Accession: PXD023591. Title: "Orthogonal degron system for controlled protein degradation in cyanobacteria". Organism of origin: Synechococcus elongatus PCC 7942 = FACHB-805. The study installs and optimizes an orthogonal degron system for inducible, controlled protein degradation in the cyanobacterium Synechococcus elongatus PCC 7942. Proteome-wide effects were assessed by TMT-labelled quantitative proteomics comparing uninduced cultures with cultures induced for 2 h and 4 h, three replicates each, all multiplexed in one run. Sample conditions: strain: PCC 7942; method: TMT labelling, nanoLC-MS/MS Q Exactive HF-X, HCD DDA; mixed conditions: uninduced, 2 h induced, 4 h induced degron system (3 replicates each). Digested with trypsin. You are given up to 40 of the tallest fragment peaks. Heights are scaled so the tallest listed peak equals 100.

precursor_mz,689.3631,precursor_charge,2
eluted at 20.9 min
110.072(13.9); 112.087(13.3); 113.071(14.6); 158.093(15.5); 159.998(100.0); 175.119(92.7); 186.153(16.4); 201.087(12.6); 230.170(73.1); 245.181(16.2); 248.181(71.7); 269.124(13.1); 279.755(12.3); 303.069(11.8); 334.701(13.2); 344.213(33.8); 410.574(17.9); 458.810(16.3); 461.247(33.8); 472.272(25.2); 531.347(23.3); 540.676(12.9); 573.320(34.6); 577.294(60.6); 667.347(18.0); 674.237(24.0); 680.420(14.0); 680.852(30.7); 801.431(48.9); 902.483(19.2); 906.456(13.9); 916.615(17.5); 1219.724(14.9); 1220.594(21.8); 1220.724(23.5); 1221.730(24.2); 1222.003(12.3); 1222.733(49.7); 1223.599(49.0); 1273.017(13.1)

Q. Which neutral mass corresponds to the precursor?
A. Neutral mass = 2 × (m/z − 1.00728) = 1376.712 Da.

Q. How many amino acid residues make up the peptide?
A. Number of residues: 10.

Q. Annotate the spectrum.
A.
112.087	R-NH3 immonium
158.093	y1-NH3+
175.119	y1+
230.170	whole tag
344.213	b1+
472.272	b2+
573.320	b3+
577.294	y5+
680.852	prec-NH3++
801.431	b5+
902.483	b6+
906.456	y8+

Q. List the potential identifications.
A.
  (+229.16)-NQTIDTTAER, 99%

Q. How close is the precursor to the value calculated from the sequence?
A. The deviation from the calculated m/z of 689.3622 is +1.3 ppm.